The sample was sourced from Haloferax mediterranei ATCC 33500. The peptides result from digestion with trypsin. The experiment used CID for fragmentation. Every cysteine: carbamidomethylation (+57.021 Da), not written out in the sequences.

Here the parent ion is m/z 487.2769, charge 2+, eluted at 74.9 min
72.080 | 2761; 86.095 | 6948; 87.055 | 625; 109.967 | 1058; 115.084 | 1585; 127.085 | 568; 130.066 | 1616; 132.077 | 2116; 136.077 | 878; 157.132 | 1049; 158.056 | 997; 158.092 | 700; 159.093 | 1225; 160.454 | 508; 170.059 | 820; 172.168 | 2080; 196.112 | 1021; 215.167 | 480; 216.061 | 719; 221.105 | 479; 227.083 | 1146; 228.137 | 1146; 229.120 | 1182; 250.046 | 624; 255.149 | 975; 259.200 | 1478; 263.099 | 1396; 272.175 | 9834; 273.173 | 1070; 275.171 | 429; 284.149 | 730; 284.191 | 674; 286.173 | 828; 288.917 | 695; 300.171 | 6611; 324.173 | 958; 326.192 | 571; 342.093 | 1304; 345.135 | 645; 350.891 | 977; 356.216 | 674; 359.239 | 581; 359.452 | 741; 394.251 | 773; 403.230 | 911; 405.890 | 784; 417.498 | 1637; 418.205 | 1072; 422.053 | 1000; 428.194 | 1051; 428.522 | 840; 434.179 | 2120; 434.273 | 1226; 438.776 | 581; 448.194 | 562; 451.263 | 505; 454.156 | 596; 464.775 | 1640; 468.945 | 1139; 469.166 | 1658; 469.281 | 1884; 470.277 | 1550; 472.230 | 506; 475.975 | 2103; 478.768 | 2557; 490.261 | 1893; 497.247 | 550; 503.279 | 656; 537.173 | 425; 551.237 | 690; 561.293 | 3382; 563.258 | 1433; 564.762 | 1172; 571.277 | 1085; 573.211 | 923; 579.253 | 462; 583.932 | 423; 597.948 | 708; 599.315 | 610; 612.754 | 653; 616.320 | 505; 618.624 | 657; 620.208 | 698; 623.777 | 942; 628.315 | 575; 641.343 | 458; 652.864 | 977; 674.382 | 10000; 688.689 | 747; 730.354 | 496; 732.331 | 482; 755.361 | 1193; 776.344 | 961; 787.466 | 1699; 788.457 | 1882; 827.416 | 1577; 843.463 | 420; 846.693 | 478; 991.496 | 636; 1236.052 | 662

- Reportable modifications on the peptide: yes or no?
  No, there is none to report.

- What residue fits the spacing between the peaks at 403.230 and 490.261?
  Here the gap is 87.031, a match for serine (S) with its residue mass of 87.032.

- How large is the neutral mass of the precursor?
  The m/z less the proton mass (1.00728), all multiplied by 2, is 972.539 Da.

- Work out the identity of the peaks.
  imm. L/I 86.095 | y_1-NH3 158.092 | imm. W 159.093 | a_2 272.175 | b_2 300.171 | y_3 403.230 | parent-NH3^2+ 478.768 | y_4 490.261 | y_5 561.293 | y_6 674.382 | y_7 787.466

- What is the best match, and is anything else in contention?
  WLLASLDR, secure, 99%

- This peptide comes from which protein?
  Valine--tRNA ligase (valS, I3R8P2), residues 620 to 627.

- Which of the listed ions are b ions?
  b2.